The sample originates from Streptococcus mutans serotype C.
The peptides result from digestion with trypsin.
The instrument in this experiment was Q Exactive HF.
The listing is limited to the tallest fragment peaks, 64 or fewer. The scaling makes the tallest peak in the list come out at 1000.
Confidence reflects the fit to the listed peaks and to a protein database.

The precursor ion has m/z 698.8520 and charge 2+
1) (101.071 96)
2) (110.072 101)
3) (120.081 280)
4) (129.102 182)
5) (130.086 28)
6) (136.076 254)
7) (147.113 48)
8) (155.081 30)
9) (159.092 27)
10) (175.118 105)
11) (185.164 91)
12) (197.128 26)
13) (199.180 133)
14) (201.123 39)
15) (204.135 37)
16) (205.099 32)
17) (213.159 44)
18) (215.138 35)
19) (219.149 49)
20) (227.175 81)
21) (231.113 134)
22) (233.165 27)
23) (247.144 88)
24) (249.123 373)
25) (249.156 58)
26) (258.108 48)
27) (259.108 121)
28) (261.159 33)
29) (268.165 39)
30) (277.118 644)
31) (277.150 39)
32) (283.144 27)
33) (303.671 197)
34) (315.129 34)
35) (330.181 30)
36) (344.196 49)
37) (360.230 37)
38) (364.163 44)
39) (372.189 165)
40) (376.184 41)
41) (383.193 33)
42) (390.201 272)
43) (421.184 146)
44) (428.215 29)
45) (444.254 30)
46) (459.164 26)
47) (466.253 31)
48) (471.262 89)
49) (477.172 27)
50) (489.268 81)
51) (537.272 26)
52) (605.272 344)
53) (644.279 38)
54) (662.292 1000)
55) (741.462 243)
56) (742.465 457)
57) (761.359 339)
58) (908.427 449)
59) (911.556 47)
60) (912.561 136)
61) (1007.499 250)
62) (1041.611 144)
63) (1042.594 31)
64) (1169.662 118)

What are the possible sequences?
EFIVFVGPSGC[+57.0215]GK
Certainty: very strong

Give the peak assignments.
120.081 (immonium F); 129.102 (y1-H2O); 130.086 (y1-NH3); 147.113 (y1); 155.081 (internal-GP); 185.164 (internal-IV-CO); 204.135 (y2); 213.159 (internal-IV); 219.149 (internal-VF-CO); 233.165 (internal-FI-CO); 247.144 (internal-VF); 249.123 (a2); 259.108 (b2-H2O); 261.159 (internal-FI); 277.118 (b2); 360.230 (internal-FIV); 364.163 (y3); 372.189 (b3-H2O); 390.201 (b3); 421.184 (y4); 459.164 (internal-PSGC[+57.0215]G); 471.262 (b4-H2O); 489.268 (b4); 605.272 (y6); 644.279 (y7-H2O); 662.292 (y7); 761.359 (y8); 908.427 (y9); 1007.499 (y10)

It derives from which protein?
Multiple sugar-binding transport ATP-binding protein MsmK (msmK, Q00752), residues 32 to 44; the same sequence is also encoded elsewhere (other genes: 1).

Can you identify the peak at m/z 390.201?
The ion b3 accounts for m/z 390.201: the first 3 residues (EFI), charge 1+.